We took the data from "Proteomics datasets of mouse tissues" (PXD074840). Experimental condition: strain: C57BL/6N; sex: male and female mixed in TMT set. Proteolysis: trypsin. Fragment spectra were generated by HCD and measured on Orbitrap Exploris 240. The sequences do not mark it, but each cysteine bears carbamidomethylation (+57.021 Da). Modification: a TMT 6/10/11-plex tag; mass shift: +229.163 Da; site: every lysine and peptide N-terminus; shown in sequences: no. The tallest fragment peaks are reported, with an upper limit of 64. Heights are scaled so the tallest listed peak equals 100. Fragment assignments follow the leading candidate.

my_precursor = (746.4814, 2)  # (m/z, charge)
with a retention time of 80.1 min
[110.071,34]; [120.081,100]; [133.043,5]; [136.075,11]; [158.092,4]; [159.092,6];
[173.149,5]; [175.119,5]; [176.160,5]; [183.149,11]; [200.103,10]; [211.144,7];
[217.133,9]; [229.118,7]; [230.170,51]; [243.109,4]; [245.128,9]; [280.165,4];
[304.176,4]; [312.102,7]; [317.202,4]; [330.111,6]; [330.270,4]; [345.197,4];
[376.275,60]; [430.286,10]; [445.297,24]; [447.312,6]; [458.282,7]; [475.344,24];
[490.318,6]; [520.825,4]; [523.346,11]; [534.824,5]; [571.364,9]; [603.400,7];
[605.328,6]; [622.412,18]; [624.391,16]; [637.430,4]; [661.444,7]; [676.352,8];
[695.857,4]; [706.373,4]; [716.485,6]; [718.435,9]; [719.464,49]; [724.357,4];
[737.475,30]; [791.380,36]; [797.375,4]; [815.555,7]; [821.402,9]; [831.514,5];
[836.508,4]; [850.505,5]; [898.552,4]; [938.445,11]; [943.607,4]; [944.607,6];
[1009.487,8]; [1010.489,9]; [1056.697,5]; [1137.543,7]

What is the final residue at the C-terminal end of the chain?
K, lysine.

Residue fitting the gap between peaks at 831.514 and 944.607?
The gap amounts to 113.093; the matching residue is leucine or isoleucine (L/I) at residue mass 113.084.

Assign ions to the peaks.
376.28 -> y1 +K; 447.31 -> y2 +A; 661.44 -> y4 +LT; 345.20 -> b1 +D; 458.28 -> b2 +L; 571.36 -> b3 +L; 718.44 -> b4 +F; 831.51 -> b5 +I; 944.61 -> b6 +L; 317.20 -> a1; 430.29 -> a2; 737.48 -> prec-H2O 2+; 120.08 -> immonium F; 230.17 -> intact tag

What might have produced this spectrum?
DLLFILTAK
Probability correct: 0.99
Alternatives: none close

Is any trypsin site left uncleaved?
None present.